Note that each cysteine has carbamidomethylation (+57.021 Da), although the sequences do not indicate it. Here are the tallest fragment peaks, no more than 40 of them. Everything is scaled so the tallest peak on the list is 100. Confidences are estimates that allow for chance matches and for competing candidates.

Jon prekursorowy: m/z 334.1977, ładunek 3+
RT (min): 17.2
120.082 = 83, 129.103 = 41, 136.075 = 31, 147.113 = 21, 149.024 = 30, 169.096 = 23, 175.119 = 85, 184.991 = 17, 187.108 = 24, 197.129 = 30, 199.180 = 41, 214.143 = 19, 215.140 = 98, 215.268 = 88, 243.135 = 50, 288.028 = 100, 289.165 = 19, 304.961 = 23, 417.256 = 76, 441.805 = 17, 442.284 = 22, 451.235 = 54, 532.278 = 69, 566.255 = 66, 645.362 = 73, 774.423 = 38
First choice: IIELDKNR, confident, 99%
Molecular formula: C43H77N13O14
Monoisotopic mass: 999.5713 Da
Error: -0.0 ppm
Intensity explained: 32%
Bonds covered: 6 of 7
Observed mass: 999.571 Da
Assignments: {"y1": 175.119, "y2": 289.165, "y3": 417.256, "y4": 532.278, "y5": 645.362, "y6": 774.423, "a2": 199.180}

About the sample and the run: Source species: Mycobacterium tuberculosis. Conditions of this sample: material: cells; medium: Middlebrook 7H9 with OADC; extract: whole-cell lysate, in-gel trypsin digest. The proteins underwent trypsin digestion. The spectra were recorded on Q Exactive.